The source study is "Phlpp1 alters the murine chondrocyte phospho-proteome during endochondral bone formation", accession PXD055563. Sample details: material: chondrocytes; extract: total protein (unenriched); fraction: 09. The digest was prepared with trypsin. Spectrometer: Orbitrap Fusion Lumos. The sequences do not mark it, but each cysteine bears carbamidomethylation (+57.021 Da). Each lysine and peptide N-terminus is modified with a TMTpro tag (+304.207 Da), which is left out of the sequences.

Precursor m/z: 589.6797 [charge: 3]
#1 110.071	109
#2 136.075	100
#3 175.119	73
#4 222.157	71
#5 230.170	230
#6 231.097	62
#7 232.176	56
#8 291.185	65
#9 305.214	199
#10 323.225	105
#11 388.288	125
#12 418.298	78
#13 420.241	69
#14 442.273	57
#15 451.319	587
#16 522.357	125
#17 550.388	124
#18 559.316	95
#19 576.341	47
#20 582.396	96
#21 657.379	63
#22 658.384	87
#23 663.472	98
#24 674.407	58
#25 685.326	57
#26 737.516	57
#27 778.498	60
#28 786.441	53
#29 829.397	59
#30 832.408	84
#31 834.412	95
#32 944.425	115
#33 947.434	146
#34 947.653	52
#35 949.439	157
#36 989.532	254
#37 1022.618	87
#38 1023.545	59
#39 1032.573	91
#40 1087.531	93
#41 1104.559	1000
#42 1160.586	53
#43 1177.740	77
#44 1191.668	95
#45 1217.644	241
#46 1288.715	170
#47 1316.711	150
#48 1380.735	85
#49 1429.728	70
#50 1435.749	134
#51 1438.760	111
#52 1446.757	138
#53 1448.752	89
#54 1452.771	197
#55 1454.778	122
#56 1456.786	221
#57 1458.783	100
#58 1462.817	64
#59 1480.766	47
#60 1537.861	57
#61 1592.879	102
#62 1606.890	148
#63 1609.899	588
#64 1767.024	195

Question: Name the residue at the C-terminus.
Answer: The residue is lysine (K).

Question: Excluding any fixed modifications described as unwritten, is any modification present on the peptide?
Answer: Nope.

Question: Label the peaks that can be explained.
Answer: 305.21 intact tag | 420.24 b1 | 451.32 y1 | 550.39 y2 | 559.32 b2-NH3 | 576.34 b2 | 658.38 b3-NH3 | 663.47 y3 | 778.50 y4 | 786.44 b4-NH3 | 989.53 b6 | 1087.53 b7-NH3 | 1104.56 b7 | 1217.64 b8 | 1288.72 a9 | 1316.71 b9 | 1767.02 p

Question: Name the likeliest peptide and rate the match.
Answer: DRVQADDLVK - 0.99

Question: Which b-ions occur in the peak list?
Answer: b1, b2, b6, b7, b8 and b9.